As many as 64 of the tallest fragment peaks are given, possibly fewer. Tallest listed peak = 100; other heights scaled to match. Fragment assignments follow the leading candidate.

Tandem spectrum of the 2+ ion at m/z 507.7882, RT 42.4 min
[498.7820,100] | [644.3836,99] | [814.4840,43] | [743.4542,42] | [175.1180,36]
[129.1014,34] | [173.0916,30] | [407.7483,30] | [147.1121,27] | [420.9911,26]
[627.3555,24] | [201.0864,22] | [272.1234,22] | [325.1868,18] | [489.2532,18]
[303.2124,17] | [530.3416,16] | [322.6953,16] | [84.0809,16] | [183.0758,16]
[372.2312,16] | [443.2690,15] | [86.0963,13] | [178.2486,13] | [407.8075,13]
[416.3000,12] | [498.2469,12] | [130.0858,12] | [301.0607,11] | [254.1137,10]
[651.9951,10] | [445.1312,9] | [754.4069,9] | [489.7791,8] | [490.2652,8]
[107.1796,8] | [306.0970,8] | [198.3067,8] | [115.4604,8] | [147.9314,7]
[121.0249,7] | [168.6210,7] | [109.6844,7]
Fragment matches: y1 +R = 175.1180; y2 +K = 303.2124; y3 +L = 416.3000; y4 +N = 530.3416; y5 +N = 644.3836; y5^2+ = 322.6953; y6 +V = 743.4542; y6^2+ = 372.2312; y7 +A = 814.4840; y7^2+ = 407.7483; y8^2+ +A = 443.2690; b2 +EA = 201.0864; b3 +A = 272.1234; y5-NH3 = 627.3555; b2-H2O = 183.0758; b3-H2O = 254.1137; a2 = 173.0916; p-H2O^2+ = 498.7820; immonium K-NH3 = 84.0809; immonium L/I = 86.0963
Candidate sequences:
1. EAAVNNLKR	99%
PTMs: none
Intensity explained: 67%
Neutral mass: 1013.562 Da
Residues the ladder does not order: none

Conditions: Conditions of this sample: organism: Saccharomyces cerevisiae. The protein sample was treated with trypsin for digestion. Fragmentation technique: HCD.